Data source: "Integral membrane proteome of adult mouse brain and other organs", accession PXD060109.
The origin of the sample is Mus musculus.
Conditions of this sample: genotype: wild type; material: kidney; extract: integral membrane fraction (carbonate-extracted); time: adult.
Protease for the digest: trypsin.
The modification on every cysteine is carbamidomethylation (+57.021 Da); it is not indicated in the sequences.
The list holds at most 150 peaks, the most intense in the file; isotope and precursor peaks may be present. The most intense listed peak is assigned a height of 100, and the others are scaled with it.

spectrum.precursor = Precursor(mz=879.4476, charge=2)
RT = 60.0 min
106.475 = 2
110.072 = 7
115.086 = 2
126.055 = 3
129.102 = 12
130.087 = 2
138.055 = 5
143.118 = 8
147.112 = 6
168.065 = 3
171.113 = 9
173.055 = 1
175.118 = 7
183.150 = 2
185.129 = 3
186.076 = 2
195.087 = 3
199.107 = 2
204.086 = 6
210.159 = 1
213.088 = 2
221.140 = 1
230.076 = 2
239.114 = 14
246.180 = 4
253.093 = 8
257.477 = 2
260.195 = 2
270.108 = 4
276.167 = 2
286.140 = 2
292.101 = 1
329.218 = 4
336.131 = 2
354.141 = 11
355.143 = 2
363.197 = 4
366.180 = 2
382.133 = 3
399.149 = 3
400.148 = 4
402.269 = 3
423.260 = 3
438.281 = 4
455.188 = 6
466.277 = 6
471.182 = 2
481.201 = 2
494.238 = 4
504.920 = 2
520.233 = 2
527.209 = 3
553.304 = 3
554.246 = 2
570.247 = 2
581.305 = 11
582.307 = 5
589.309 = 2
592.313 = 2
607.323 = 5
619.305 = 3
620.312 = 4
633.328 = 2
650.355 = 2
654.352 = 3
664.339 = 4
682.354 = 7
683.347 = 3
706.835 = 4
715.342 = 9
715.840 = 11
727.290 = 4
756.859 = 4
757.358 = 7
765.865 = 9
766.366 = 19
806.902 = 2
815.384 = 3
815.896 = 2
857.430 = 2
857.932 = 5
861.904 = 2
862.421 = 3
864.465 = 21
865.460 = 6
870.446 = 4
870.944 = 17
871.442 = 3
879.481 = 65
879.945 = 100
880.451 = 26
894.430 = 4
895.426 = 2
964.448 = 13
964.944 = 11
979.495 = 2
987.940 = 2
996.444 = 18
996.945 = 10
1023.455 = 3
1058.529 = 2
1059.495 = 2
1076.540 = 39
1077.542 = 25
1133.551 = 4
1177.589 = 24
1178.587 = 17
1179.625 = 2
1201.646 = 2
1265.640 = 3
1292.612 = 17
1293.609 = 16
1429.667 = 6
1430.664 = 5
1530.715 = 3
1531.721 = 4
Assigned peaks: [(175.12, "y1"), (276.17, "y2"), (363.20, "y3"), (494.24, "y4"), (607.32, "y5"), (864.47, "y8"), (979.50, "y9"), (1076.54, "y10"), (1177.59, "y11"), (1292.61, "y12"), (1429.67, "y13"), (715.34, "y13^2"), (1530.72, "y14"), (765.87, "y14^2"), (329.22, "b3"), (466.28, "b4"), (581.31, "b5"), (682.35, "b6"), (894.43, "b8"), (589.31, "y5-18"), (1058.53, "y10-18"), (706.84, "y13-17^2"), (756.86, "y14-18^2"), (757.36, "y14-17^2"), (210.16, "b2-18"), (664.34, "b6-18"), (1133.55, "b11-18"), (438.28, "a4"), (870.45, "parent-18^2"), (870.94, "parent-17^2"), (171.11, "TP-28 internal"), (173.06, "DG internal"), (199.11, "TP internal"), (213.09, "PD internal"), (239.11, "TH internal"), (253.09, "HD internal"), (270.11, "PDG internal"), (336.13, "THD-18 internal"), (354.14, "THD internal"), (455.19, "THDT internal"), (110.07, "H immonium"), (355.14, "THD internal 13C"), (582.31, "b5 13C"), (715.84, "y13^2 13C"), (871.44, "parent-17^2 13C"), (895.43, "b8 13C"), (1077.54, "y10 13C"), (1178.59, "y11 13C"), (1293.61, "y12 13C"), (1430.66, "y13 13C"), (1531.72, "y14 13C")]
Candidate: KVTHDTPDGSILMSTR
Confidence in the match: 99%
Elemental formula: C73H124N22O26S; Calculated mass: 1756.8778 Da; Matched intensity: 48%; Bond coverage: 12 of 15; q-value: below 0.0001; Protein: Solute carrier family 22 member 12 (Slc22a12, Q8CFZ5); Position in protein: 537-552; Organism: Mus musculus